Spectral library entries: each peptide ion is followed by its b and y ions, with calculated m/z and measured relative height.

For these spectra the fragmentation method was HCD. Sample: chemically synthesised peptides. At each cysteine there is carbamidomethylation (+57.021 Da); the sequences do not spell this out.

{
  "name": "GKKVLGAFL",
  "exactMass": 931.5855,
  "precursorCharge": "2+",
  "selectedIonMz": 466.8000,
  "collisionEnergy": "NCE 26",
  "msms": [[132.1019, 416, "y(1)+"], [186.1237, 166, "b(2)+"], [279.1703, 999, "y(2)+"], [314.2187, 83, "b(3)+"], [350.2074, 42, "y(3)+"], [401.2527, 479, "b(8)++"], [407.2289, 62, "y(4)+"], [413.2871, 146, "b(4)+"], [520.3130, 83, "y(5)+"], [526.3712, 270, "b(5)+"], [583.3926, 104, "b(6)+"], [619.3813, 42, "y(6)+"], [654.4297, 874, "b(7)+"], [747.4763, 395, "y(7)+"], [801.4981, 645, "b(8)+"]]
}

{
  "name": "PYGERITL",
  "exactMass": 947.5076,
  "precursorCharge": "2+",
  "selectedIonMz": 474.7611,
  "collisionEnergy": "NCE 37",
  "msms": [[132.1019, 210, "y(1)+"], [233.1496, 50, "y(2)+"], [261.1234, 40, "b(2)+"], [302.1479, 30, "b(5)++"], [502.3347, 80, "y(4)+"], [603.2885, 40, "b(5)+"], [631.3774, 40, "y(5)+"], [688.3988, 739, "y(6)+"], [817.4203, 30, "b(7)+"], [851.4622, 999, "y(7)+"]]
}

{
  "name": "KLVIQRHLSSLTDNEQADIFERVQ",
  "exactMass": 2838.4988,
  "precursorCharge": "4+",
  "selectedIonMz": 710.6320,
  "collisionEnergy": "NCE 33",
  "msms": [[147.0764, 230, "y(1)+"], [242.1863, 30, "b(2)+"], [246.1448, 40, "y(2)+"], [339.6821, 30, "y(5)++"], [341.2547, 40, "b(3)+"], [396.2242, 20, "y(6)++"], [402.2459, 160, "y(3)+"], [438.2823, 10, "b(7)++"], [454.3388, 20, "b(4)+"], [459.6173, 10, "b(12)+++"], [494.8244, 70, "b(8)++"], [497.9596, 30, "b(13)+++"], [531.2885, 350, "y(4)+"], [535.9739, 70, "b(14)+++"], [538.3404, 50, "b(9)++"], [578.9881, 170, "b(15)+++"], [581.8564, 60, "b(10)++"], [621.6743, 20, "b(16)+++"], [638.3984, 190, "b(11)++"], [645.3533, 50, "b(17)+++"], [678.3569, 999, "y(5)+"], [688.9222, 140, "b(12)++"], [738.4985, 20, "b(6)+"], [746.4357, 460, "b(13)++"], [791.4410, 290, "y(6)+"], [803.4572, 569, "b(14)++"], [865.4610, 40, "b(22)+++"], [867.9785, 390, "b(15)++"], [875.5574, 20, "b(7)+"], [906.4680, 410, "y(7)+"], [932.0078, 110, "b(16)++"], [967.5264, 40, "b(17)++"], [977.5051, 290, "y(8)+"], [988.6414, 40, "b(8)+"], [1025.0398, 210, "b(18)++"], [1105.5636, 30, "y(9)+"]]
}

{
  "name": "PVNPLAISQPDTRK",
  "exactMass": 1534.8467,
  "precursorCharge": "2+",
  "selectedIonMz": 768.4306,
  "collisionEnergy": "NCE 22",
  "msms": [[147.1128, 30, "y(1)+"], [197.1284, 130, "b(2)+"], [311.1714, 709, "b(3)+"], [404.2616, 400, "y(3)+"], [521.3082, 90, "b(5)+"], [592.3453, 230, "b(6)+"], [613.3486, 260, "y(11)++"], [616.3413, 330, "y(5)+"], [670.3701, 999, "y(12)++"], [695.3779, 120, "b(13)++"], [705.4294, 270, "b(7)+"], [719.9042, 80, "y(13)++"], [744.3999, 100, "y(6)+"], [792.4614, 90, "b(8)+"], [831.4319, 390, "y(7)+"], [920.5200, 130, "b(9)+"], [944.5160, 320, "y(8)+"], [1015.5531, 220, "y(9)+"], [1132.5997, 200, "b(11)+"], [1225.6899, 639, "y(11)+"], [1339.7328, 100, "y(12)+"]]
}

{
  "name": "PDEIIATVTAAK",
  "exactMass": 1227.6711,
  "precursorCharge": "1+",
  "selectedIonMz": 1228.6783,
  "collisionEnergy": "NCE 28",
  "msms": [[147.1128, 36, "y(1)+"], [213.0870, 60, "b(2)+"], [289.1870, 48, "y(3)+"], [342.1296, 470, "b(3)+"], [390.2347, 361, "y(4)+"], [455.2137, 999, "b(4)+"], [489.3031, 349, "y(5)+"], [568.2977, 710, "b(5)+"], [590.3508, 614, "y(6)+"], [639.3348, 891, "b(6)+"], [661.3879, 698, "y(7)+"], [740.3825, 602, "b(7)+"], [774.4720, 289, "y(8)+"], [839.4509, 301, "b(8)+"], [887.5560, 120, "y(9)+"], [940.4986, 289, "b(9)+"], [1011.5357, 193, "b(10)+"], [1016.5986, 277, "y(10)+"], [1082.5729, 253, "b(11)+"]]
}

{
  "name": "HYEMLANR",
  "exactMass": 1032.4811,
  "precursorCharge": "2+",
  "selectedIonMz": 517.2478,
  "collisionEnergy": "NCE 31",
  "msms": [[175.1190, 108, "y(1)+"], [289.1619, 24, "y(2)+"], [301.1295, 541, "b(2)+"], [360.1990, 60, "y(3)+"], [430.1721, 60, "b(3)+"], [473.2831, 84, "y(4)+"], [561.2126, 48, "b(4)+"], [604.3235, 289, "y(5)+"], [674.2966, 36, "b(5)+"], [733.3661, 975, "y(6)+"], [745.3338, 24, "b(6)+"], [896.4294, 999, "y(7)+"]]
}